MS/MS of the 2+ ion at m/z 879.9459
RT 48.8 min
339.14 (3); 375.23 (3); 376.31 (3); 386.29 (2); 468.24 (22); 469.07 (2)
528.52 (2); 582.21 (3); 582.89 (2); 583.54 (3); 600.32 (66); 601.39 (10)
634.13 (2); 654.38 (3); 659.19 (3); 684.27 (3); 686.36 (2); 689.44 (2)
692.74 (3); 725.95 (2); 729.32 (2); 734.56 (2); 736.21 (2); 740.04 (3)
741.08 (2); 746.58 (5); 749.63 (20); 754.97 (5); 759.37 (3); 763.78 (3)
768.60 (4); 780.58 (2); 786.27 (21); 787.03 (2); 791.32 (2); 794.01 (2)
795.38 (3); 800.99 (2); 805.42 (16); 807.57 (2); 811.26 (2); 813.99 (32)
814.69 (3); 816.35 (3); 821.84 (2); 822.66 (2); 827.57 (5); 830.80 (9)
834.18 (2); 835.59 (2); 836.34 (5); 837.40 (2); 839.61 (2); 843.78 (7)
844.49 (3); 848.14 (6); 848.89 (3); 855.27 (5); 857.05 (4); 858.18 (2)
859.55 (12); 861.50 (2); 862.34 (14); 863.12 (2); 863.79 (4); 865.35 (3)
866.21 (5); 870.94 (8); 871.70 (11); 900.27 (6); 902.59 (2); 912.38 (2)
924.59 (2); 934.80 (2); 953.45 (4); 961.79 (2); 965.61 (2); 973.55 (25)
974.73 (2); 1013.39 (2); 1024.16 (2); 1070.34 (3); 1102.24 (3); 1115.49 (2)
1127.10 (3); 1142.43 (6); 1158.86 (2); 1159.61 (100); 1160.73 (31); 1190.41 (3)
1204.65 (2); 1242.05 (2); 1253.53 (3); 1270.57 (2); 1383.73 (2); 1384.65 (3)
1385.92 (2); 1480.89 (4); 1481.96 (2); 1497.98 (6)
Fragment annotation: 375.23 -> y3; 600.32 -> y5; 786.27 -> y6; 1013.39 -> y8; 746.58 -> b5; 859.55 -> b6; 973.55 -> b7; 1159.61 -> b8; 1384.65 -> b10; 1497.98 -> b11; 582.21 -> y5-18; 729.32 -> b5-17; 1480.89 -> b11-17; 601.39 -> y5 iso1; 974.73 -> b7 iso1; 1160.73 -> b8 iso1; 1481.96 -> b11-17 iso1
Interpretation: (+229.16)-VNESSLNWPQLEN
Estimated probability: 0.99
Explained intensity: 47%
Backbone bonds with an ion: 6 of 12
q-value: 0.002
From protein: Calponin-3 (CNN3, Q15417)
Protein positions: 73-85
Species: Homo sapiens
Residues the ladder does not order: V1-S5, P9-Q10, E12-N13

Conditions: Taxon: Homo sapiens. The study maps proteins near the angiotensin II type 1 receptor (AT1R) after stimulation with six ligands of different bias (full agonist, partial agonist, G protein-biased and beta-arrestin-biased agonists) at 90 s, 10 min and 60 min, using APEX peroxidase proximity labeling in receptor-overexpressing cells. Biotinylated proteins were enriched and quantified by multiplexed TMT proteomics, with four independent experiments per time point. Experimental condition: material: cells (streptavidin-enriched proximity-labeled proteins); genotype: doxycycline-inducible AT1R-APEX overexpression; extract: biotin-streptavidin enrichment; method: TMT multiplexed labeling, Orbitrap. Digestion protease: trypsin. Fragmentation: CID. The fragment scans are low resolution (about ±0.5 m/z).